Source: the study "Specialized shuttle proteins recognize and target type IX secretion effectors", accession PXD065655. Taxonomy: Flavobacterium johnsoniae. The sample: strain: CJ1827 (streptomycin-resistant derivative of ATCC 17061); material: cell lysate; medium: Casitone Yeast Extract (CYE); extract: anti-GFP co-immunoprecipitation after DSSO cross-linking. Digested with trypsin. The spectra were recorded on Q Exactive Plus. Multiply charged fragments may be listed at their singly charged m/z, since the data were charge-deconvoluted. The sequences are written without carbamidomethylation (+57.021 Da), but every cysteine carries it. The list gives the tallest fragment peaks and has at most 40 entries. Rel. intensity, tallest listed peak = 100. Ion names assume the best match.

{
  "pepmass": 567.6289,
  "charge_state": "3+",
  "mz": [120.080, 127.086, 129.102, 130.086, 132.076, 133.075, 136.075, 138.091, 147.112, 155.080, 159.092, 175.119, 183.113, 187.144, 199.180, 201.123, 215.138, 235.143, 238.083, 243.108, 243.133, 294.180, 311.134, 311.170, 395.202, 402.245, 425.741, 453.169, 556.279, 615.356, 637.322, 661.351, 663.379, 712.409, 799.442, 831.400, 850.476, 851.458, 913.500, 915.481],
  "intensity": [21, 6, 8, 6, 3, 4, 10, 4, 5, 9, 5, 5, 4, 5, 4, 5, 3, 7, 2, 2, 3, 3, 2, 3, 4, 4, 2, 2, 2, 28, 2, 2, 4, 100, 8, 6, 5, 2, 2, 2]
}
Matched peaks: 175.119 -> y1+; 402.245 -> y3+; 615.356 -> y6+; 712.409 -> y7+; 799.442 -> y8+; 155.080 -> b2+; 831.400 -> b9+; 311.134 -> b4-H2O+; 127.086 -> a2+; 243.108 -> internal-GNA; 311.170 -> internal-PGGV; 120.080 -> immonium F
Interpretation: GPSSALFGNASPGGVLNR 90%
Elemental formula: C73H117N23O24
Calculated mass: 1699.8642 Da
Bonds covered: 7 of 17
Precursor neutral mass: 1699.865 Da
Residues the ladder does not order: G1-P2, S3-N9, G13-V15, L16-N17